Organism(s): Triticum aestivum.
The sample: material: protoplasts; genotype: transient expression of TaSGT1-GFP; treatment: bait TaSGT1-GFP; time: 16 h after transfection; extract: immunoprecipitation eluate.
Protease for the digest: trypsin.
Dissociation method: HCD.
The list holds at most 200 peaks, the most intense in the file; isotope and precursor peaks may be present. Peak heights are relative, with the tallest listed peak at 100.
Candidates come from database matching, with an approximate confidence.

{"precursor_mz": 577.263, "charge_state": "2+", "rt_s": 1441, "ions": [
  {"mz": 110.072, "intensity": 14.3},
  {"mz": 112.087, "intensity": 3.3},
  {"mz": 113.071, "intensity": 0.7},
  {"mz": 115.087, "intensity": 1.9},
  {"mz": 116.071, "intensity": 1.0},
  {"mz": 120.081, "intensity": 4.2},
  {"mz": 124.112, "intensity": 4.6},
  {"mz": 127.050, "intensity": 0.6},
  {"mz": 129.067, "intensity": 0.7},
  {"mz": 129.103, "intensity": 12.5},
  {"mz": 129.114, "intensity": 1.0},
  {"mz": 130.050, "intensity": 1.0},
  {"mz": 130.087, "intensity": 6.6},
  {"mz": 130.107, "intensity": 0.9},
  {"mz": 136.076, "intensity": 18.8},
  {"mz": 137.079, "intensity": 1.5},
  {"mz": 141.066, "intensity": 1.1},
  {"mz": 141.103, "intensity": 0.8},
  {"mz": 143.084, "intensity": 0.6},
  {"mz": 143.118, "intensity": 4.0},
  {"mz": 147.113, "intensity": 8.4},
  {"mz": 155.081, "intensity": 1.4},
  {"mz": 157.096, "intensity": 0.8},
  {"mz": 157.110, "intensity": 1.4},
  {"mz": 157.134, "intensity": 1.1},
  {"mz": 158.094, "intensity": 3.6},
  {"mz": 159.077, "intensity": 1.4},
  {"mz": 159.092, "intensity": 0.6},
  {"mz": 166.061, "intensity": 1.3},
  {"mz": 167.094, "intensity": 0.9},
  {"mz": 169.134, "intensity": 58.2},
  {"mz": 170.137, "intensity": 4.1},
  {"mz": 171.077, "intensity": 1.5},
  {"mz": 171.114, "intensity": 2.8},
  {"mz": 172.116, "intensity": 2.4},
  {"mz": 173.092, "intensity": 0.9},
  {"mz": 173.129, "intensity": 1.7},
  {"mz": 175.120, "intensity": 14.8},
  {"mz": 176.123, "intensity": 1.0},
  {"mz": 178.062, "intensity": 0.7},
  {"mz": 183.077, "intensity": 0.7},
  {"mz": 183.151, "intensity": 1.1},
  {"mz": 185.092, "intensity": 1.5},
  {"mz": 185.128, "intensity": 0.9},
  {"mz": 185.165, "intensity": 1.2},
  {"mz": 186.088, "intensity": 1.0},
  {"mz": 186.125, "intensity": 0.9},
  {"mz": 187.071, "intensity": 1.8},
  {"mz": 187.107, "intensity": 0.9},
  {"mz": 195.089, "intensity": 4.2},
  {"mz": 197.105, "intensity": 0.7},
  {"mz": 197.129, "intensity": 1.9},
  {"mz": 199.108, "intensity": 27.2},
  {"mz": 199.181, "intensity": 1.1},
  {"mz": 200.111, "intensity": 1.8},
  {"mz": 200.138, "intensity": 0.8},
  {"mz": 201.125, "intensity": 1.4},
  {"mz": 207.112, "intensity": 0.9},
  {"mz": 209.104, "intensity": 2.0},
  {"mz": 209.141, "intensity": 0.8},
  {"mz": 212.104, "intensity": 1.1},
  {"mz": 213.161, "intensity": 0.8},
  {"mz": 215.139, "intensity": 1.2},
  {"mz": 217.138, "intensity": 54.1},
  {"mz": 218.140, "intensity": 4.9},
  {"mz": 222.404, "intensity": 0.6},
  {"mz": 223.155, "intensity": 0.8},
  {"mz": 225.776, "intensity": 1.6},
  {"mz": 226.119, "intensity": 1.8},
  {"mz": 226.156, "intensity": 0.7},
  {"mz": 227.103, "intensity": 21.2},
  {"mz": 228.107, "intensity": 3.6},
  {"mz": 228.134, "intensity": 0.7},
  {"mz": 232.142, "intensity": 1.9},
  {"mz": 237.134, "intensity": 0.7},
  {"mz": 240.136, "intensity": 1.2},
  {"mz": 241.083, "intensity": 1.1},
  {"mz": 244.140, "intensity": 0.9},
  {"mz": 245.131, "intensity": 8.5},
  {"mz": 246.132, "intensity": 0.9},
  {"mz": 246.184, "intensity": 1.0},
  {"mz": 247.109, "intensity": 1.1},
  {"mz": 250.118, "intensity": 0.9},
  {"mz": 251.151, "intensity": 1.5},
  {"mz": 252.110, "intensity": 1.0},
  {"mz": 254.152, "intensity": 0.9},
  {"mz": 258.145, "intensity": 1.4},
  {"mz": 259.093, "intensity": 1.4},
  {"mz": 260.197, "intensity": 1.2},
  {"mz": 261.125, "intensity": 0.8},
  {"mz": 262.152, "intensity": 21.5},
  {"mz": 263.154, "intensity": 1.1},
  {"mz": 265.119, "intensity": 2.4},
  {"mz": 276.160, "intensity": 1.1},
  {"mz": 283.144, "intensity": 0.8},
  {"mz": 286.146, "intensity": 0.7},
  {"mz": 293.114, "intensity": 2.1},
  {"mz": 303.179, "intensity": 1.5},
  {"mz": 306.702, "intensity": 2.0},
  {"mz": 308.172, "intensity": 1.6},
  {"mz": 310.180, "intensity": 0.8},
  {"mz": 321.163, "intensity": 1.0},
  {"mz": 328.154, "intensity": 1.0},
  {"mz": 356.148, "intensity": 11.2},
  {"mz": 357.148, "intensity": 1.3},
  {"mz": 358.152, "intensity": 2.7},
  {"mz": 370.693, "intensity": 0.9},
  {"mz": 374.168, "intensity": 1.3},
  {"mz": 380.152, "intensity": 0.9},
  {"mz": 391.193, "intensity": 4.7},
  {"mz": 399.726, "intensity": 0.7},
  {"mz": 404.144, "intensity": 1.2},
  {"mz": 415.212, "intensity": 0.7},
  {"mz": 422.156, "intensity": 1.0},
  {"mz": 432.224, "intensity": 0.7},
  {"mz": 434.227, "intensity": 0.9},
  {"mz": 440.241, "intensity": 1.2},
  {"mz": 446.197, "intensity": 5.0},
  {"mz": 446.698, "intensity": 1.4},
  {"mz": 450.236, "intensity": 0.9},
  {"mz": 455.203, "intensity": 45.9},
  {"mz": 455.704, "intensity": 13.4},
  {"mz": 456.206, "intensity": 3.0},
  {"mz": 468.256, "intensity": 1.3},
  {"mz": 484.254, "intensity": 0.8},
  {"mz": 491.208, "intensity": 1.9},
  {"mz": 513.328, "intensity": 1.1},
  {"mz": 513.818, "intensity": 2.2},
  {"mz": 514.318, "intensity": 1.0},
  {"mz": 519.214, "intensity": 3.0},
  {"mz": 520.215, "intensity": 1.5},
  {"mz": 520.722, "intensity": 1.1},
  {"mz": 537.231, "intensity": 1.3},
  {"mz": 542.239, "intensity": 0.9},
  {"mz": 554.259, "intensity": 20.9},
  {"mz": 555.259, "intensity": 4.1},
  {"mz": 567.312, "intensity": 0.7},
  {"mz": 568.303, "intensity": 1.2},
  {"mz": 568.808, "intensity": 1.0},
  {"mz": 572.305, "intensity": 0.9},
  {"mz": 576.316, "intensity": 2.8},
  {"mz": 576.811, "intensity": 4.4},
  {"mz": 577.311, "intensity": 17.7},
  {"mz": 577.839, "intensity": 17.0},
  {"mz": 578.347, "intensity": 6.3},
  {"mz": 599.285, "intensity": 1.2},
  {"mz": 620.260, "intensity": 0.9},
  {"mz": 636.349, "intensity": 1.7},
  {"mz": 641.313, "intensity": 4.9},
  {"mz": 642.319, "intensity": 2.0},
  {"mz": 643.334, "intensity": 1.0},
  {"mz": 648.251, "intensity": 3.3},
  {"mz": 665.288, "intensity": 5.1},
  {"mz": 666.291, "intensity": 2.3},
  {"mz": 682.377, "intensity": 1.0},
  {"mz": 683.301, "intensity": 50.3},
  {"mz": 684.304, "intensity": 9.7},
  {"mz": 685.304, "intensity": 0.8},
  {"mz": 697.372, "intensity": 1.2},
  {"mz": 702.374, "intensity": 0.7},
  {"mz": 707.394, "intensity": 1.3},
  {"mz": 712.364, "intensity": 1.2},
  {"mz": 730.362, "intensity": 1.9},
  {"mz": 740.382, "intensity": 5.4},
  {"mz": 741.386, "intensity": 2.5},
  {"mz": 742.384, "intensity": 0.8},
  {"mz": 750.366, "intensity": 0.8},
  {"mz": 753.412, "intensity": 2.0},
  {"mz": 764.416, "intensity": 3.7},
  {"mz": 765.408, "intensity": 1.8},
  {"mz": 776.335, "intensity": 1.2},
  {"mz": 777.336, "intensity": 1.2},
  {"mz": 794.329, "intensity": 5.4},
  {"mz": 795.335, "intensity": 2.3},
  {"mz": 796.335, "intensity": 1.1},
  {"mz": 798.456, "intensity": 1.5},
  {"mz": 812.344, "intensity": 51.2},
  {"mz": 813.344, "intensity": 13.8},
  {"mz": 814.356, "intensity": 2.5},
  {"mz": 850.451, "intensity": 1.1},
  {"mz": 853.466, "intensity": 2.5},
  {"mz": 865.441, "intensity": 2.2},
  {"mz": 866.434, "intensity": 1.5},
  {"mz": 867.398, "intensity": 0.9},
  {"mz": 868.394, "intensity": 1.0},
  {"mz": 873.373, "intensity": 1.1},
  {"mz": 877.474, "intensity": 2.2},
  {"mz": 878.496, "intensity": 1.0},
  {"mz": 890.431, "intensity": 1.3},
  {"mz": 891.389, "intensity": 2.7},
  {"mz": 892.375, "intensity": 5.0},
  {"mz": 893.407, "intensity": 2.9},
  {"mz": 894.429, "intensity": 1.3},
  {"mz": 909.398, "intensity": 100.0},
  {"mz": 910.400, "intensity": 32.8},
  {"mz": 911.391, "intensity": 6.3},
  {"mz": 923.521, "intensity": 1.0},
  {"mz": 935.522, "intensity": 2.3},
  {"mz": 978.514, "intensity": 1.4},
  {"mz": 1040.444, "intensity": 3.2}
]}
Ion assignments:
175.120	y1
262.152	y2
391.193	y3
554.259	y4
683.301	y5
812.344	y6
909.398	y7
455.203	y7 2+
1040.444	y8
245.131	b2
892.375	b7
157.110	y1-H2O
158.094	y1-NH3
244.140	y2-H2O
374.168	y3-NH3
537.231	y4-NH3
665.288	y5-H2O
794.329	y6-H2O
891.389	y7-H2O
446.197	y7-H2O 2+
217.138	a2
199.108	PE-CO internal
227.103	PE internal
241.083	EE-H2O internal
259.093	EE internal
265.119	EY-CO internal
293.114	EY internal
356.148	PEE internal
404.144	EEY-H2O internal
422.156	EEY internal
519.214	PEEY internal
648.251	PEEYE internal
112.087	imm(R-NH3)
129.114	imm(R)
136.076	imm(Y)
137.079	imm(Y) M+1
176.123	y1 M+1
200.111	PE-CO internal M+1
218.140	a2 M+1
228.107	PE internal M+1
246.132	b2 M+1
263.154	y2 M+1
357.148	PEE internal M+1
446.698	y7-H2O 2+ M+1
455.704	y7 2+ M+1
456.206	y7 2+ M+2
520.215	PEEY internal M+1
555.259	y4 M+1
666.291	y5-H2O M+1
684.304	y5 M+1
685.304	y5 M+2
795.335	y6-H2O M+1
796.335	y6-H2O M+2
813.344	y6 M+1
910.400	y7 M+1
Likeliest peptide: IMPEEYESR, 99%
Elemental formula: C49H76N12O18S | Explained intensity: 64% | Backbone bonds with an ion: 8 of 8 | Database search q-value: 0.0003 | Neutral mass: 1152.511 Da
Probable second peptide in the scan: LAVHSGAAGIIVSNHGAR (3+, m/z 577.32): b2 185.128, y3 303.179, b7 636.349, y6 641.313, y7 740.382, y8 853.466